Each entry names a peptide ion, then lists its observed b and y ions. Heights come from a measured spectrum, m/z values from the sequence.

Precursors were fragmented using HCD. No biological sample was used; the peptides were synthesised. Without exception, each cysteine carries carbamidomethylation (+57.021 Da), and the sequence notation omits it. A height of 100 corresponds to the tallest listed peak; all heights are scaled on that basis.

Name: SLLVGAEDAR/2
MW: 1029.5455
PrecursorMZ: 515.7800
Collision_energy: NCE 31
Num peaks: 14
175.1190 3 y1
201.1234 54 b2
246.1561 26 y2
314.2074 34 b3
359.1799 2 y7²⁺
361.1830 4 y3
413.2758 2 b4
415.7220 1 y8²⁺
470.2973 1 b5
490.2256 4 y4
561.2627 9 y5
618.2842 100 y6
717.3526 60 y7
830.4366 31 y8

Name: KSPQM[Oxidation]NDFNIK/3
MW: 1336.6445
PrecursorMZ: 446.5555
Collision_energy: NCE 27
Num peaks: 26
147.1128 48 y1
157.0972 6 b3²⁺
216.1343 33 b2
221.1264 24 b4²⁺
260.1969 27 y2
261.1577 3 y4²⁺
294.6441 22 b5²⁺
313.1870 12 b3
318.6712 1 y5²⁺
351.6656 2 b6²⁺
374.2398 36 y3
409.1791 7 b7²⁺
441.2456 99 b4
449.2104 13 y7²⁺
513.2397 4 y8²⁺
521.3082 100 y4
561.7661 26 y9²⁺
588.2810 17 b5
596.2768 2 b10²⁺
605.2820 6 y10²⁺
636.3351 64 y5
702.3239 4 b6
750.3781 78 y6
817.3509 7 b7
897.4135 11 y7
1078.4623 3 b9

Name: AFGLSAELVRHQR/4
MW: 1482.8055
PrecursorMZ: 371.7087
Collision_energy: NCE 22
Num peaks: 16
175.1190 1 y1
219.1128 7 b2
276.1343 5 b3
298.6724 2 y4²⁺
336.8614 1 y8³⁺
348.2066 9 y5²⁺
365.8721 5 y9³⁺
403.5668 1 y10³⁺
404.7487 20 y6²⁺
422.5739 3 y11³⁺
469.2700 24 y7²⁺
471.5967 4 y12³⁺
504.7885 20 y8²⁺
548.3045 100 y9²⁺
604.8466 8 y10²⁺
633.3573 15 y11²⁺

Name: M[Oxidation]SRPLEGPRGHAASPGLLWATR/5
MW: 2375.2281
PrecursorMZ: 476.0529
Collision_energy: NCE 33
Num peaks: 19
175.1190 25 y1
267.1452 11 y4²⁺
276.1666 15 y2
347.2037 72 y3
435.8875 6 b12³⁺
459.5666 11 b13³⁺
488.5772 18 b14³⁺
520.9282 5 b15³⁺
533.2831 100 y4
539.9353 35 b16³⁺
549.2797 8 b10²⁺
617.8091 14 b11²⁺
646.3671 11 y5
653.3277 16 b12²⁺
688.8463 23 b13²⁺
730.3552 5 b6
732.3622 53 b14²⁺
809.3994 68 b16²⁺
865.9414 11 b17²⁺

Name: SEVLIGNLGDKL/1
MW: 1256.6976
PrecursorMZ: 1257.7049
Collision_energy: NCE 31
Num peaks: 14
217.0819 29 b2
260.1969 19 y2
316.1503 100 b3
429.2344 60 b4
432.2453 16 y4
542.3184 11 b5
545.3293 18 y5
659.3723 14 y6
713.3828 12 b7
716.3937 86 y7
826.4669 11 b8
829.4778 31 y8
942.5618 21 y9
1041.6302 12 y10

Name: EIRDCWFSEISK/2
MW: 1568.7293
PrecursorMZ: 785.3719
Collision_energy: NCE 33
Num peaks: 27
147.1128 26 y1
234.1448 83 y2
243.1339 2 b2
347.2289 24 y3
399.2350 5 b3
430.6896 3 b6²⁺
476.2715 7 y4
504.2238 6 b7²⁺
514.2620 7 b4
547.7398 8 b8²⁺
563.3035 14 y5
612.2611 5 b9²⁺
664.3086 1 y10²⁺
674.2927 6 b5
710.3719 5 y6
712.3192 3 b11²⁺
720.8506 22 y11²⁺
860.3719 20 b6
896.4512 2 y7
1007.4404 21 b7
1056.4819 3 y8
1094.4724 21 b8
1171.5088 4 y9
1223.5150 100 b9
1327.6100 1 y10
1336.5990 25 b10
1423.6311 11 b11

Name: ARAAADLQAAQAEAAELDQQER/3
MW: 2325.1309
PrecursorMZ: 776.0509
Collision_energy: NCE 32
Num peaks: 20
175.1190 66 y1
335.1876 47 b7²⁺
399.2169 65 b8²⁺
434.7354 85 b9²⁺
470.2540 31 b10²⁺
556.2838 68 b6
560.2787 77 y4
569.8018 31 b12²⁺
675.3057 95 y5
705.3602 28 b15²⁺
788.3897 81 y6
797.4265 59 b8
868.4636 65 b9
917.4323 100 y7
939.5007 78 b10
988.4694 98 y8
1067.5592 37 b11
1188.5491 62 y10
1259.5862 38 y11
1267.6389 28 b13

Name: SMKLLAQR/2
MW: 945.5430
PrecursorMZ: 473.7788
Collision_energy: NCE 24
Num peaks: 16
175.1190 7 y1
219.0798 11 b2
300.6950 1 y5²⁺
303.1775 5 y2
347.1747 10 b3
364.7425 100 y6²⁺
374.2146 30 y3
430.2628 13 y7²⁺
460.2588 34 b4
487.2987 69 y4
573.3429 10 b5
600.3828 75 y5
644.3800 2 b6
728.4777 33 y6
772.4386 2 b7
859.5182 1 y7

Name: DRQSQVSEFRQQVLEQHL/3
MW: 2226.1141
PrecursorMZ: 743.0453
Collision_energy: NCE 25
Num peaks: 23
132.1019 2 y1
269.1608 56 y2
272.1353 4 b2
397.2194 14 y3
400.1939 1 b3
526.2620 6 y4
615.2845 1 b5
617.3022 4 b10²⁺
639.3461 6 y5
649.3542 30 y10²⁺
681.3315 3 b11²⁺
714.3529 4 b6
738.4145 3 y6
745.3608 12 b12²⁺
757.3915 3 y12²⁺
794.8950 21 b13²⁺
806.9257 2 y13²⁺
851.4370 18 b14²⁺
915.9583 54 b15²⁺
930.4276 12 b8
978.5003 3 y16²⁺
979.9875 100 b16²⁺
1048.5171 3 b17²⁺